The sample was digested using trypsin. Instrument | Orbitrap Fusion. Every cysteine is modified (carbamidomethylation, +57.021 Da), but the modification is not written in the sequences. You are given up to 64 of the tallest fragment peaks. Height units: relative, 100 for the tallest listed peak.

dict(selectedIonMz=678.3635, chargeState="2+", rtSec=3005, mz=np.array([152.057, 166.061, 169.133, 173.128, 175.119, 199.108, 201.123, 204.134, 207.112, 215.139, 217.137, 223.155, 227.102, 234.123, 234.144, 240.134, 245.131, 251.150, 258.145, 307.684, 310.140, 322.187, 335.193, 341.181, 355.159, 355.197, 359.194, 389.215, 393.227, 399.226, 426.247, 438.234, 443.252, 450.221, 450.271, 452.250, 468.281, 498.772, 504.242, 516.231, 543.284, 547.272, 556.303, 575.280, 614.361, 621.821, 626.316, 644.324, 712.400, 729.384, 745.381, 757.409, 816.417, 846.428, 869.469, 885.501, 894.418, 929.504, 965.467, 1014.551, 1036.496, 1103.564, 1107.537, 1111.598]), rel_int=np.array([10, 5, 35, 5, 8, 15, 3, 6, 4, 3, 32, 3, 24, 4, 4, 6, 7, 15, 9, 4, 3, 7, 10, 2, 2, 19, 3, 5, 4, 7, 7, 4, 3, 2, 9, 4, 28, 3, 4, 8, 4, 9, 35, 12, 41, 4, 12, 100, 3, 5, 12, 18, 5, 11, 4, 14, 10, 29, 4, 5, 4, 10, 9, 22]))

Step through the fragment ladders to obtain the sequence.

With a charge of 2+, the precursor at m/z 678.3635 amounts to 1354.712 Da as a neutral molecule.

y ions read from the C-terminal end; the starting point is water plus a proton (19.018):
y2 234.144: +215.126 = a gap consistent with K + S
y3 335.193: +101.049 = T
y4 450.221: +115.028 = D
y5 547.272: +97.051 = P
y6 644.324: +97.052 = P
y7 757.409: +113.085 = L/I
y8 885.501: +128.092 = K
y9 1014.551: +129.050 = E
y10 1111.598: +97.047 = P
Gap from the last y ion to MH+: 244.12 = a gap consistent with F + P, or L/I + M

b ions, from the N-terminus, starting at a proton (1.007):
b2 245.131: +244.124 = a gap consistent with F + P, or L/I + M
b? 712.400: +467.269 = residues left unassigned

Result: [gap 244.124]PEKLPPDT[gap 215.126], incomplete where a mass is shown. Mass does not tell L from I, so L stands for either.

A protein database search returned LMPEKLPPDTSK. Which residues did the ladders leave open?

244.124 Da is LM, whose residues add up to 244.125.
215.126 Da is SK, whose residues add up to 215.127.
The whole peptide comes to 1354.717 Da, against 1354.712 measured.

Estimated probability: 0.99
Marked peaks: 234.144 y2, 335.193 y3, 450.221 y4, 547.272 y5, 644.324 y6, 757.409 y7, 885.501 y8, 443.252 y8^2+, 1014.551 y9, 1111.598 y10, 556.303 y10^2+, 621.821 y11^2+, 245.131 b2, 712.400 b6, 626.316 y6-H2O, 498.772 y9-H2O^2+, 217.137 a2, 310.140 int PPD, 355.197 int PEK, 468.281 int PEKL
Looks chimeric with: LHAAAPETDTFGK (2+, m/z 679.34): 204.134 y2, 251.150 b2, 322.187 b3, 393.227 b4, 452.250 y4, 894.418 y8, 1036.496 y10, 1107.537 y11